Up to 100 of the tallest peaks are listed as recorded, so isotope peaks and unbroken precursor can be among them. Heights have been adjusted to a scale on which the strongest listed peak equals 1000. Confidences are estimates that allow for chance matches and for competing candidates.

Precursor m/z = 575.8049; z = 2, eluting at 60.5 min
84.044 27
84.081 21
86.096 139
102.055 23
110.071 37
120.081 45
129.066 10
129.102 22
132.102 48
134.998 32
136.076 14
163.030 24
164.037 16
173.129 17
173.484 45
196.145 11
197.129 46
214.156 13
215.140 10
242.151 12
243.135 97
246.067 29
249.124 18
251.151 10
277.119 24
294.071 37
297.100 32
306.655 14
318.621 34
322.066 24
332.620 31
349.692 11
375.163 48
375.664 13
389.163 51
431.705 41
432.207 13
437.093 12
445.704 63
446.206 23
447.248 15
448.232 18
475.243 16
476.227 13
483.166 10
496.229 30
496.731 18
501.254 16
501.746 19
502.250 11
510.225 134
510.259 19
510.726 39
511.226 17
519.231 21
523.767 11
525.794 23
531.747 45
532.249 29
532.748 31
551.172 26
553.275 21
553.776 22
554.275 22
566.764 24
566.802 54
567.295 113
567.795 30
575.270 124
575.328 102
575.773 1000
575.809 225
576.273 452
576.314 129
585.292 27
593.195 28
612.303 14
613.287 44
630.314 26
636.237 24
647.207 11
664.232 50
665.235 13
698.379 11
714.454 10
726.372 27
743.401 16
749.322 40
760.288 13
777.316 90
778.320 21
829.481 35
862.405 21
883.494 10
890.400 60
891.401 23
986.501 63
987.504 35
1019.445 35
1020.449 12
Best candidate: QLNHHIFEL
Match probability: 0.99
Calculated mass: 1149.5931 Da | Precursor mass error: +1.9 ppm | Matched intensity: 25% | Backbone bonds with an ion: 4 of 8 | Neutral mass: 1149.595 Da
Ions assigned:
* 84.044 = immonium E-H2O
* 86.096 = immonium L/I
* 102.055 = immonium E
* 110.071 = immonium H
* 120.081 = immonium F
* 132.102 = y1
* 214.156 = a2
* 242.151 = b2
* 243.135 = y2-H2O
* 306.655 = b5-H2O^2
* 475.243 = b4-H2O
* 476.227 = b4-NH3
* 501.254 = b8-H2O^2
* 501.746 = b8-NH3^2
* 502.250 = b8-NH3^2 iso1
* 510.259 = b8^2
* 566.802 = prec-H2O^2
* 567.295 = prec-NH3^2
* 567.795 = prec-NH3^2 iso1
* 575.809 = prec^2
* 576.314 = prec^2 iso1
* 612.303 = b5-H2O
* 613.287 = b5-NH3
* 630.314 = b5
* 726.372 = b6-NH3
* 743.401 = b6

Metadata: The sample analysed here came from Homo sapiens. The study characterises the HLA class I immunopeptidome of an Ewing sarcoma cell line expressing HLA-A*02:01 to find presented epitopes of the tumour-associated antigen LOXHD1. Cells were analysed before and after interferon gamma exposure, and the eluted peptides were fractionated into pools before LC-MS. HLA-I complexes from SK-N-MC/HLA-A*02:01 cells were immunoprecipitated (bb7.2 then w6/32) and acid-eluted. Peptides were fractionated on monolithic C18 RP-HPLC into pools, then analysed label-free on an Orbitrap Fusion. Sample details: run type: fraction series; strain: SK-N-MC expressing HLA-A*02:01; material: cells; health: Ewing sarcoma; treatment: interferon gamma; dose: 100 IU/mL; time: 24 h; extract: HLA class I peptides (bb7.2 immunoprecipitation); fraction: 5. No enzymatic digestion preceded the measurement of these peptides. Precursors were fragmented using HCD; instrument: Orbitrap Fusion.